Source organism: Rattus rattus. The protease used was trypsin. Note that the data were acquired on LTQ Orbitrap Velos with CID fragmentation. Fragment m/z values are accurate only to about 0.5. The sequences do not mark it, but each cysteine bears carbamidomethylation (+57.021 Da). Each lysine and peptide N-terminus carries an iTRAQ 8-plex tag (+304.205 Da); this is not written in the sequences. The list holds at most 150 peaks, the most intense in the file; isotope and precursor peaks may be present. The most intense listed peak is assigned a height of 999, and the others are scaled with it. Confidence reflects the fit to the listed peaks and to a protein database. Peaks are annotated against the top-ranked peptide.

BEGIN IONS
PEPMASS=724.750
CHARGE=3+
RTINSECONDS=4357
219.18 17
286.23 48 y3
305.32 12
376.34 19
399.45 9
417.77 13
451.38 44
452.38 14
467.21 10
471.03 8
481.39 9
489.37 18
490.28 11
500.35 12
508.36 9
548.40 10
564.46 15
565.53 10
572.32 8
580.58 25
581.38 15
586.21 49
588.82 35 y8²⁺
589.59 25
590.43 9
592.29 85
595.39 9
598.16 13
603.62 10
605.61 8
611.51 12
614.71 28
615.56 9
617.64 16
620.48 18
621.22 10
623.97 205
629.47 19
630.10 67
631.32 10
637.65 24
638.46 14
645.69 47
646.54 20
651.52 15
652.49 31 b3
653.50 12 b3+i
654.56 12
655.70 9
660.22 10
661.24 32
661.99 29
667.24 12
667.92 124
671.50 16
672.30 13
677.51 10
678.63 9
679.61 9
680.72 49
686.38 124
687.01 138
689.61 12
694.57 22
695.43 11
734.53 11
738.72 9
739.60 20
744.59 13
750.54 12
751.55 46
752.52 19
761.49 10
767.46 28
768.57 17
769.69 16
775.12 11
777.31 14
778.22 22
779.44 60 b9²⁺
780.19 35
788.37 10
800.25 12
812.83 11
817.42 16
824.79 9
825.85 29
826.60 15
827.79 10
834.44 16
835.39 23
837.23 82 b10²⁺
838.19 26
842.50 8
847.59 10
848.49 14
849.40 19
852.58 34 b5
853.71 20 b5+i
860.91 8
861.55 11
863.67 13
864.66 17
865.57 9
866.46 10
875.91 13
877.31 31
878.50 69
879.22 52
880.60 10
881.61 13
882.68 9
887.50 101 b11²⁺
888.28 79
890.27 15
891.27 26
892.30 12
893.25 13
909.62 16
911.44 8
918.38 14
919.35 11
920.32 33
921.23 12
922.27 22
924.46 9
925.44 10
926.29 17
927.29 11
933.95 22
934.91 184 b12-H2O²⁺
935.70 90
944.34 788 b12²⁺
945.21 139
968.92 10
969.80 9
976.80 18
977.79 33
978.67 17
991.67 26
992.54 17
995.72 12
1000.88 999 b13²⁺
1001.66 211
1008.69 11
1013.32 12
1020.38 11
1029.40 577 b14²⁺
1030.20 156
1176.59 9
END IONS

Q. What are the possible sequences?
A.
  ALYSLGSKEDTILGP 99%

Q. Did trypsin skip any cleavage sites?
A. Yes; the enzyme missed 1, after K8.